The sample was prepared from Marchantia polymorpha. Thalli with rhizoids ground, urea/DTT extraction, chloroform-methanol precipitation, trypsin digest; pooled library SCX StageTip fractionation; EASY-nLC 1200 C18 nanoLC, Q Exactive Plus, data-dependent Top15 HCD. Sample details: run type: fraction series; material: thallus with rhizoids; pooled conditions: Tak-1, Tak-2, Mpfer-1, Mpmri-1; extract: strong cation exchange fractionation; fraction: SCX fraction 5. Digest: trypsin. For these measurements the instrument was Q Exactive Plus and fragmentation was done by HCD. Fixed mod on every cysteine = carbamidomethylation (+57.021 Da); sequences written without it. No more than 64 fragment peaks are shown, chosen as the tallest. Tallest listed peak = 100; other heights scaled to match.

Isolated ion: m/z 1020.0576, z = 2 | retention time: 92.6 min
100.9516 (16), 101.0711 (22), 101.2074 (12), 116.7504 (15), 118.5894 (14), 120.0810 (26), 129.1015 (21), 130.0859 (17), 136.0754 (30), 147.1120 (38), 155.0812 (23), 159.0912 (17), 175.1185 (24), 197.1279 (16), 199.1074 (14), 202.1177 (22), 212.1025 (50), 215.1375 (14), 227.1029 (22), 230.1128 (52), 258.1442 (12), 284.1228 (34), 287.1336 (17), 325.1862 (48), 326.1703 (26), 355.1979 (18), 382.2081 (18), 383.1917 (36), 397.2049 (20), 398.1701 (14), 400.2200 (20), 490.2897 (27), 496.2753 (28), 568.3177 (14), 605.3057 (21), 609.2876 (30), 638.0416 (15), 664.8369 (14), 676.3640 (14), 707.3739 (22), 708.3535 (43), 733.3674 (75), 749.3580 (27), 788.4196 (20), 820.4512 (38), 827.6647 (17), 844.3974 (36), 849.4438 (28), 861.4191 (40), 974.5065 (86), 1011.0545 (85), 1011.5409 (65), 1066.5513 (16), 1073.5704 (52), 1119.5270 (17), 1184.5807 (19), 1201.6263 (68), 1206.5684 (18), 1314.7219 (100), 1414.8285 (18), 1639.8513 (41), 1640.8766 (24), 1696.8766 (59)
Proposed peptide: QTIGPEVLQVLQGADTLEK
Conf.: high, 99%
Monoisotopic mass: 2038.0946 Da
Precursor mass error: +2.9 ppm
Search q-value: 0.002
Order taken from the database: Q1-T2, P5-V7, T16-E18
Labelled peaks: y1 = 147.1120, y4 = 490.2897, y5 = 605.3057, y6 = 676.3640, y7 = 733.3674, y8 = 861.4191, y9 = 974.5065, y10 = 1073.5704, y11 = 1201.6263, y12 = 1314.7219, y15 = 1639.8513, y15^2 = 820.4512, y16 = 1696.8766, b2 = 230.1128, b4 = 400.2200, y1-18 = 129.1015, y1-17 = 130.0859, y2-18 = 258.1442, y8-17 = 844.3974, b2-18 = 212.1025, b3-18 = 325.1862, b3-17 = 326.1703, b4-18 = 382.2081, b4-17 = 383.1917, b6-17 = 609.2876, b7-18 = 707.3739, b7-17 = 708.3535, a1 = 101.0711, a2 = 202.1177, p-18^2 = 1011.0545, p-17^2 = 1011.5409, internal GP = 155.0812, internal TI-18 = 197.1279, internal PE-28 = 199.1074, internal TI = 215.1375, internal PE = 227.1029, internal GPE = 284.1228, internal IGPE = 397.2049